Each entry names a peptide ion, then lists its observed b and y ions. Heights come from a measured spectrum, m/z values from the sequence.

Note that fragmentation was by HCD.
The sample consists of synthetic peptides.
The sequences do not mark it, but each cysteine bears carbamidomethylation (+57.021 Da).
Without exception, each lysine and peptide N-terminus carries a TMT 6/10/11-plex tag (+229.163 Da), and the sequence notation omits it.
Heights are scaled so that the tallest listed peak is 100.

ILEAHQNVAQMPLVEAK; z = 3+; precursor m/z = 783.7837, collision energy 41
343.254: 24.0 b1; 376.276: 47.0 y1; 397.242: 38.0 b5++;
447.313: 39.0 y2; 456.338: 19.0 b2; 461.271: 71.0 b6++;
518.293: 87.0 b7++; 567.827: 25.0 b8++; 576.355: 35.0 y3;
585.381: 72.0 b3; 603.346: 13.0 b9++; 656.418: 100.0 b4;
667.375: 4.0 b10++; 675.424: 27.0 y4; 788.508: 9.0 y5;
793.477: 33.0 b5; 885.561: 36.0 y6; 921.536: 6.0 b6;
1016.601: 6.0 y7; 1035.578: 6.0 b7; 1134.647: 2.0 b8;
1144.660: 1.0 y8; 1205.684: 2.0 b9; 1215.697: 1.0 y9

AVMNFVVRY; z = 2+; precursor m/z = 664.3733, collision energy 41
182.081: 3.0 y1; 301.207: 33.0 b1; 338.182: 5.0 y2;
400.276: 30.0 b2; 437.251: 6.0 y3; 531.316: 27.0 b3;
536.319: 4.0 y4; 573.836: 4.0 b8++; 645.359: 100.0 b4;
683.388: 5.0 y5; 792.428: 71.0 b5; 797.430: 6.0 y6;
891.496: 22.0 b6; 928.471: 13.0 y7; 990.564: 9.0 b7;
1027.539: 10.0 y8

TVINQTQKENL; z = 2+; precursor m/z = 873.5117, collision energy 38
331.218: 96.0 b1; 430.286: 100.0 b2; 543.370: 52.0 b3;
602.330: 3.0 y8++; 657.413: 32.0 b4; 686.422: 30.0 b8++;
732.445: 29.0 y4; 750.943: 41.0 b9++; 785.472: 34.0 b5;
807.964: 35.0 b10++; 860.504: 21.0 y5; 886.520: 17.0 b6;
961.552: 25.0 y6; 1014.578: 13.0 b7; 1089.610: 15.0 y7;
1203.653: 36.0 y8; 1316.737: 25.0 y9; 1415.806: 12.0 y10

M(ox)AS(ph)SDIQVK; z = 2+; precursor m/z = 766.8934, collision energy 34
376.276: 100.0 y1; 377.206: 22.0 b1; 448.243: 12.0 b2;
475.344: 34.0 y2; 603.403: 28.0 y3; 716.487: 62.0 y4;
817.300: 5.0 b5; 831.514: 11.0 y5; 918.546: 23.0 y6;
1085.544: 4.0 y7

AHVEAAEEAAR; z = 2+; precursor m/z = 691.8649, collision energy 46
175.119: 93.0 y1; 246.156: 13.0 y2; 301.207: 72.0 b1;
317.193: 45.0 y3; 369.211: 61.0 b5++; 404.729: 12.0 b6++;
438.266: 100.0 b2; 446.236: 29.0 y4; 469.251: 4.0 b7++;
537.335: 27.0 b3; 575.278: 4.0 y5; 646.315: 7.0 y6;
666.377: 33.0 b4; 717.353: 33.0 y7; 737.414: 21.0 b5;
808.451: 13.0 b6; 846.395: 19.0 y8; 937.494: 7.0 b7;
945.464: 19.0 y9; 1066.537: 4.0 b8; 1082.522: 9.0 y10

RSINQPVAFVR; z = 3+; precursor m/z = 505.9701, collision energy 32
175.119: 37.0 y1; 193.639: 3.0 b1++; 237.155: 4.0 b2++;
274.187: 3.0 y2; 344.711: 13.0 y6++; 350.719: 17.0 b4++;
414.748: 42.0 b5++; 421.256: 9.0 y3; 463.274: 17.0 b6++;
492.293: 46.0 y4; 512.809: 28.0 b7++; 548.327: 71.0 b8++;
586.387: 4.0 b3; 591.361: 27.0 y5; 621.861: 52.0 b9++;
671.396: 21.0 b10++; 688.414: 100.0 y6; 700.430: 12.0 b4;
816.473: 9.0 y7; 828.489: 14.0 b5; 930.516: 5.0 y8;
1043.600: 7.0 y9; 1095.647: 7.0 b8; 1130.632: 2.0 y10;
1242.716: 3.0 b9

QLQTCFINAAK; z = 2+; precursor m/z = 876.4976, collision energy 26
358.229: 100.0 b1; 376.276: 90.0 y1; 447.313: 43.0 y2;
471.313: 73.0 b2; 518.350: 30.0 y3; 599.371: 62.0 b3;
632.393: 59.0 y4; 697.887: 4.0 y10++; 700.419: 33.0 b4;
745.477: 32.0 y5; 860.450: 27.0 b5; 892.545: 28.0 y6;
1007.518: 31.0 b6; 1052.576: 31.0 y7; 1120.602: 38.0 b7;
1153.624: 55.0 y8; 1234.645: 16.0 b8; 1281.682: 43.0 y9;
1305.682: 30.0 b9; 1376.719: 31.0 b10; 1394.766: 56.0 y10

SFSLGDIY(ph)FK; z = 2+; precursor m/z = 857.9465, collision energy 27
317.202: 32.0 b1; 376.276: 45.0 y1; 464.271: 40.0 b2;
523.344: 19.0 y2; 551.303: 29.0 b3; 664.387: 46.0 b4;
721.408: 15.0 b5; 766.374: 23.0 y3; 836.435: 100.0 b6;
879.458: 76.0 y4; 949.519: 16.0 b7; 994.485: 11.0 y5;
1051.506: 32.0 y6; 1164.590: 12.0 y7; 1192.549: 6.0 b8;
1251.622: 13.0 y8; 1339.617: 9.0 b9; 1398.691: 9.0 y9

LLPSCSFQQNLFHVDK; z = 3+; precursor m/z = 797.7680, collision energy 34
343.254: 60.0 b1; 364.219: 71.0 y4++; 376.276: 86.0 y1;
437.753: 22.0 y5++; 456.338: 100.0 b2; 491.303: 97.0 y2;
494.295: 5.0 y6++; 551.316: 8.0 y7++; 553.391: 2.0 b3;
590.371: 95.0 y3; 615.346: 9.0 y8++; 640.423: 9.0 b4;
679.375: 3.0 y9++; 727.430: 98.0 y4; 752.909: 3.0 y10++;
800.454: 21.0 b5; 874.498: 58.0 y5; 887.486: 35.0 b6;
901.466: 15.0 b13++; 951.001: 6.0 b14++; 968.483: 24.0 y14++;
987.582: 11.0 y6; 1008.514: 6.0 b15++; 1025.025: 6.0 y15++;
1034.554: 30.0 b7; 1101.625: 11.0 y7; 1162.613: 18.0 b8;
1229.684: 4.0 y8; 1290.671: 5.0 b9; 1404.714: 6.0 b10;
1517.798: 5.0 b11; 1664.867: 4.0 b12

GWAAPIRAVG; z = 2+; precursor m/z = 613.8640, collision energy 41
175.108: 3.0 y2; 287.192: 15.0 b1; 402.246: 5.0 y4;
473.271: 17.0 b2; 491.295: 21.0 b7++; 515.330: 1.0 y5;
526.814: 3.0 b8++; 544.308: 46.0 b3; 576.348: 2.0 b9++;
612.383: 15.0 y6; 615.345: 100.0 b4; 683.420: 11.0 y7;
712.398: 4.0 b5; 754.457: 14.0 y8; 825.482: 10.0 b6;
940.536: 8.0 y9

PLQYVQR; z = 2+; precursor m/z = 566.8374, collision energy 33
175.119: 100.0 y1; 303.178: 8.0 y2; 327.223: 2.0 b1;
402.246: 10.0 y3; 440.307: 23.0 b2; 565.309: 11.0 y4;
568.366: 70.0 b3; 693.368: 11.0 y5; 731.429: 53.0 b4;
806.452: 7.0 y6; 830.497: 31.0 b5; 958.556: 20.0 b6

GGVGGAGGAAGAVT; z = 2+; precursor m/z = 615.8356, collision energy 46
120.066: 5.1 y1; 219.134: 6.3 y2; 287.192: 3.8 b1;
344.213: 8.9 b2; 443.282: 15.2 b3; 500.303: 11.4 b4;
557.324: 58.2 b5; 628.362: 21.5 b6; 685.383: 16.5 b7;
742.405: 100.0 b8; 813.442: 30.4 b9; 884.479: 8.9 b10;
941.500: 12.7 b11; 1012.537: 2.5 b12

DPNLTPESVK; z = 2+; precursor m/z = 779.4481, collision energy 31
345.197: 100.0 b1; 376.276: 29.0 y1; 475.344: 6.0 y2;
556.293: 8.0 b3; 562.376: 20.0 y3; 607.353: 12.0 y9++;
669.377: 26.0 b4; 691.419: 3.0 y4; 770.425: 91.0 b5;
788.472: 100.0 y5; 889.519: 27.0 y6; 996.520: 13.0 b7;
1002.603: 7.0 y7; 1083.552: 5.0 b8; 1116.646: 4.0 y8;
1182.620: 11.0 b9; 1213.699: 75.0 y9